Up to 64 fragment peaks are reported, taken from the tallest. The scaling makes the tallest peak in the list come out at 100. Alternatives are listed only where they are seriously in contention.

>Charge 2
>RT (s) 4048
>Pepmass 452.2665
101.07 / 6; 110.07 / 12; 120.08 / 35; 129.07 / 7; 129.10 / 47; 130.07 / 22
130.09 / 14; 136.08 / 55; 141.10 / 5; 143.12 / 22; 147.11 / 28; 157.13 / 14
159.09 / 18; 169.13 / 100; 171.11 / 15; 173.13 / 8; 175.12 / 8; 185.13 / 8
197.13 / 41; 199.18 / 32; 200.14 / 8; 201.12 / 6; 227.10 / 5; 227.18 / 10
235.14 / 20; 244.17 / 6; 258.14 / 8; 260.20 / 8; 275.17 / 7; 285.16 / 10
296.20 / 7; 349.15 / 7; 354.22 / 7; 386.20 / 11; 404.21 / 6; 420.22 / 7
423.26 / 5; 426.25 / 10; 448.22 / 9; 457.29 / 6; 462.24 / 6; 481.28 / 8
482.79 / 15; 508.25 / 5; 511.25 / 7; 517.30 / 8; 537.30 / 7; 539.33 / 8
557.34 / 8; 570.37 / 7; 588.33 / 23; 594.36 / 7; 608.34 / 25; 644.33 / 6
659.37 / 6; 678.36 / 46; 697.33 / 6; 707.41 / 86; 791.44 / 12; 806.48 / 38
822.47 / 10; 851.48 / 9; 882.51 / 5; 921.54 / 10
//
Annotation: [(147.11, "y1 +K"), (260.20, "y2 +L"), (423.26, "y3 +Y"), (537.30, "y4 +N"), (608.34, "y5 +A"), (707.41, "y6 +V"), (806.48, "y7 +V"), (197.13, "b2 +PV"), (296.20, "b3 +V"), (481.28, "b5 +AN"), (129.10, "y1-H2O"), (130.09, "y1-NH3"), (169.13, "a2"), (143.12, "int. VA-CO"), (171.11, "int. VA"), (285.16, "int. VAN"), (349.15, "int. ANY"), (448.22, "int. VANY"), (462.24, "int. ANYL"), (136.08, "Y immonium")]
First choice: PVVANYLK (confidence 99%)
PTMs: none
Formula: C43H70N10O11
Precursor mass error: -4.5 ppm
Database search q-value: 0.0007
Observed mass: 902.518 Da

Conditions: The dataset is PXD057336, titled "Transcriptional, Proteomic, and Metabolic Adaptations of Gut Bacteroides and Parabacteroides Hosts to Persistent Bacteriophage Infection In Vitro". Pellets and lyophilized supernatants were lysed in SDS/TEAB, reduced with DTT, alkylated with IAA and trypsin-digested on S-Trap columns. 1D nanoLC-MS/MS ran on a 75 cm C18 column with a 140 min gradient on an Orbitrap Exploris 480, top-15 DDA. Protein cleavage by trypsin. The peptide ions were fragmented by HCD; the mass spectrometer was Orbitrap Exploris 480.